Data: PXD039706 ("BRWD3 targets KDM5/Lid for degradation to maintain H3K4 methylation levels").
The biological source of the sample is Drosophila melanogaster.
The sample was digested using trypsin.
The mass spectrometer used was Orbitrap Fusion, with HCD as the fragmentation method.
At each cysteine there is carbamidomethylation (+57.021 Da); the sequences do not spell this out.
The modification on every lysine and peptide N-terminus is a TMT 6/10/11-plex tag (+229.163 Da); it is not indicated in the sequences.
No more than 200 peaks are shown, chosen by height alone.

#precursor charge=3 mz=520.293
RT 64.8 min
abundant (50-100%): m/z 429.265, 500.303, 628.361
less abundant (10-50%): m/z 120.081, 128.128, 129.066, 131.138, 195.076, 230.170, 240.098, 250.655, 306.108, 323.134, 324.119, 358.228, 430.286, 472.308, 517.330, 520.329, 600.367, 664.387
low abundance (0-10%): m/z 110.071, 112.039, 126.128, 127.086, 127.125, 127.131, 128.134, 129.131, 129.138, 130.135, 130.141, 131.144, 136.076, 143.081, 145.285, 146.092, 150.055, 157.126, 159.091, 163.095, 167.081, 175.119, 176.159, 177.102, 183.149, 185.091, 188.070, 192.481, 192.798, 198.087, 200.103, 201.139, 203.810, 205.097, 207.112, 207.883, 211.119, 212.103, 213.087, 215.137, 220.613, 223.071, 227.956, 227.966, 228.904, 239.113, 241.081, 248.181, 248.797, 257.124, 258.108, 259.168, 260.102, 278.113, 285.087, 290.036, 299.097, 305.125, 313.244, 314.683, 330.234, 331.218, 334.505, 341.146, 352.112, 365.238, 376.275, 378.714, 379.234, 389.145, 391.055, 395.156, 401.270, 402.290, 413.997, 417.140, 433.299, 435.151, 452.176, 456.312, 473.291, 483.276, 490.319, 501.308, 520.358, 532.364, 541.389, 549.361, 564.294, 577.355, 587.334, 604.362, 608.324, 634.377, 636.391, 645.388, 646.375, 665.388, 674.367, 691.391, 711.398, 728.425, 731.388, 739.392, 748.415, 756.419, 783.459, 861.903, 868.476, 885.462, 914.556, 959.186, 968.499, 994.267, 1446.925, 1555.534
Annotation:
y1	376.275
y2	490.319
y3	604.362
y4	691.391
y5	748.415
b1	331.218
b2	430.286
b3	577.355
b4	664.387
b6	868.476
y2-H2O	472.308
y2-NH3	473.291
y3-NH3	587.334
y4-NH3	674.367
y5-NH3	731.388
b4-H2O	646.375
a2	402.290
a3	549.361
a4	636.391
imm F	120.081
whole tag	230.170
reporter	126.128
reporter	127.125
reporter	127.131
reporter	128.128
reporter	128.134
reporter	129.131
reporter	129.138
reporter	130.135
reporter	130.141
reporter	131.138
reporter	131.144
b4+i	665.388
Best match: TVFSFGSNNK (fairly high, 90%)
Chemical formula: C65[13C]8H113N15[15N]2O20
Theoretical neutral mass: 1557.8557 Da
Protein: 26S proteasome non-ATPase regulatory subunit 2 (Rpn1, Q9VW54)
Location: 499-508
Residues whose order the peaks leave open: none